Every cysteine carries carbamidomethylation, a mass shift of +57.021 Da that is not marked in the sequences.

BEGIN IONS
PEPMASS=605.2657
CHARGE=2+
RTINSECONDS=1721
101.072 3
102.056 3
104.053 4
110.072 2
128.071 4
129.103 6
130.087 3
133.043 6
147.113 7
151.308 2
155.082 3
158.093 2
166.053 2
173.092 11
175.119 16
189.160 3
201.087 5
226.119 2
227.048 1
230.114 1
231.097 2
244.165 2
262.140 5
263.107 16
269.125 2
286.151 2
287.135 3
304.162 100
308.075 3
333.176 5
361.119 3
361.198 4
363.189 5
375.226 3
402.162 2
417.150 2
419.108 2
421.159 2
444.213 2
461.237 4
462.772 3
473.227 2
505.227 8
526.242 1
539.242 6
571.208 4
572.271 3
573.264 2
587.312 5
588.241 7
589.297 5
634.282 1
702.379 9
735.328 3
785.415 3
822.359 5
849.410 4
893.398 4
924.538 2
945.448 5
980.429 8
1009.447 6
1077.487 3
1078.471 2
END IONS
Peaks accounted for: 147.113 is y1 +K; 262.140 is y2 +D; 333.176 is y3 +A; 461.237 is y4 +Q; 589.297 is y5 +Q; 702.379 is y6 +L; 849.410 is y7 +M(ox); 1009.447 is y8 +C; 505.227 is y8++; 201.087 is b2 +AE; 361.119 is b3 +C; 129.103 is y1-H2O; 130.087 is y1-NH3; 444.213 is y4-NH3; 572.271 is y5-NH3; 785.415 is y7-CH4SO; 945.448 is y8-CH4SO; 473.227 is y8-CH4SO++; 173.092 is a2; 573.264 is precursor-CH4SO++; 421.159 is int(CM(ox)L); 101.072 is imm Q; 102.056 is imm E; 104.053 is imm M; 133.043 is imm C(cam)
Rank 1: AECM(ox)LQQADK (0.99)
PTMs: oxidation on M4
Elemental formula: C47H80N14O19S2
Theoretical neutral mass: 1208.5166 Da
Matched intensity: 33%
Cleavages seen: 8 of 9
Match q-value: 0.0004
Precursor neutral mass: 1208.517 Da

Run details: The sample: organism: Gallus gallus; fraction: high-pH fraction 7. Digestion protease: trypsin. Spectra from Q Exactive, fragmentation method HCD.